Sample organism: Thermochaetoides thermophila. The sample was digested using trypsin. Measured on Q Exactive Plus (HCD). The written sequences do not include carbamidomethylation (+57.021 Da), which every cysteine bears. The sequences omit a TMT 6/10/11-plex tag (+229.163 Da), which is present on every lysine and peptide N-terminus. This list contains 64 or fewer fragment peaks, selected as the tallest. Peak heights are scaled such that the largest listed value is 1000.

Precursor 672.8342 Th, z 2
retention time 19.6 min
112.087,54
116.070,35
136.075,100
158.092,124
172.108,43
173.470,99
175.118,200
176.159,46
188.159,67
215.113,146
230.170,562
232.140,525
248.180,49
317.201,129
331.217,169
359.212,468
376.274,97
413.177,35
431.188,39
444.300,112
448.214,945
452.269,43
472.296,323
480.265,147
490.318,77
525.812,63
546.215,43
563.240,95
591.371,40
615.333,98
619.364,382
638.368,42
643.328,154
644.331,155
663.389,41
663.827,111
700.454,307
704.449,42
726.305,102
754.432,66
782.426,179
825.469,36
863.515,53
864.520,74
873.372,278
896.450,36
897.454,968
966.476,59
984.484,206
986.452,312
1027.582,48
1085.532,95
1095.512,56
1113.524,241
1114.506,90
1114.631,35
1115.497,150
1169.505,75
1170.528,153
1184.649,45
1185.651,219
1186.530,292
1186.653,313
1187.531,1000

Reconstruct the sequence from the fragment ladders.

The precursor ion (m/z 672.8342, charge 2+) has a neutral mass of 1343.654 Da.

For the y series, read from the C-terminus and start from water plus a proton (19.018):
y1 175.118: +156.100 = R
y2 232.140: +57.022 = G
y4 448.214: +216.074 = maybe D + T, or E + S; order not shown
y5 563.240: +115.026 = D
y6 726.305: +163.065 = Y
y7 873.372: +147.067 = F
y8 986.452: +113.080 = L/I
Step from the final y ion to the whole peptide (MH+): 358.21 = E with the terminal +229.16

b series, reading in from the N-terminus, initial value a proton (1.007):
b1 359.212: +358.205 = E with the terminal +229.16
b2 472.296: +113.084 = L/I
b3 619.364: +147.068 = F
b4 782.426: +163.062 = Y
b5 897.454: +115.028 = D
b6 984.484: +87.030 = S
b7 1113.524: +129.040 = E
Remaining mass between the last b ion and MH+ - H2O: 213.13 = maybe G + R, or N + V; order not shown

The matching sequence is EIFYDSEGR, which has a calculated mass of 1343.656 Da. Note that the steps do not separate L from I.

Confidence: very high
What each peak is: y_1 +R (175.118); y_2 +G (232.140); y_4 +SE (448.214); y_5 +D (563.240); y_6 +Y (726.305); y_7 +F (873.372); y_8 +I (986.452); b_1 +E (359.212); b_2 +I (472.296); b_3 +F (619.364); b_4 +Y (782.426); b_5 +D (897.454); b_6 +S (984.484); b_7 +E (1113.524); y_1-NH3 (158.092); y_2-NH3 (215.113); y_4-NH3 (431.188); y_5-NH3 (546.215); b_6-H2O (966.476); b_7-H2O (1095.512); a_1 (331.217); a_2 (444.300); a_3 (591.371); a_4 (754.432); a_7 (1085.532); p-H2O^2 (663.827); R-NH3 immonium (112.087); Y immonium (136.075); whole tag (230.170)